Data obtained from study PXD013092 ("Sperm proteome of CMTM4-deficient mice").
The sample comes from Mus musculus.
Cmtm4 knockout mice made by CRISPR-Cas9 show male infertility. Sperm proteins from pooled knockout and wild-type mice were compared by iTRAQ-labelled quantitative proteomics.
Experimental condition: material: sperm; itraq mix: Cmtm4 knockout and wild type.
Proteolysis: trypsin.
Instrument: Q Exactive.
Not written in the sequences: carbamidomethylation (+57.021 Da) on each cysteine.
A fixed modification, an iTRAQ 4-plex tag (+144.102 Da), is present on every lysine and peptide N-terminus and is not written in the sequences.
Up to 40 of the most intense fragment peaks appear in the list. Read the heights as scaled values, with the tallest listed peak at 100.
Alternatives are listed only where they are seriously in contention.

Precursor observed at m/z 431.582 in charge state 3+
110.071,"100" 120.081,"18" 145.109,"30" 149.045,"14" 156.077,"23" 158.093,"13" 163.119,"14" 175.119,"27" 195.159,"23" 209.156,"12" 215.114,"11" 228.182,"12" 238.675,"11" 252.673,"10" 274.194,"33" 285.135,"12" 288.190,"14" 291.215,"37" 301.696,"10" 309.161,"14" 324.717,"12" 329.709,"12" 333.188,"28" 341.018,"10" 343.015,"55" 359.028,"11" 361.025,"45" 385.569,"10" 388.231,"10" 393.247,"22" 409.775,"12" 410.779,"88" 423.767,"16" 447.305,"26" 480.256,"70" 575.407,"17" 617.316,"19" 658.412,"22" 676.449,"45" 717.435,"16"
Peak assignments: y1 +R (175.119) | y3 +TG (333.188) | y4 +F (480.256) | y5 +H (617.316) | y5^2 (309.161) | b1^2 +K (209.156) | b2^2 +S (252.673) | b3^2 +A (288.190) | y1-17 (158.093) | y2-17 (215.114) | b4-18 (658.412) | b4-18^2 (329.709) | imm. H (110.071) | imm. F (120.081) | tag ion (145.109)
Top candidate: KSATHFTGR (99%)
Modified residues: only the fixed ones | Chemical formula: C51[13C]6H93N17[15N]2O15 | Theoretical neutral mass: 1291.7241 Da | Share of listed intensity explained: 41% | Organism: Mus musculus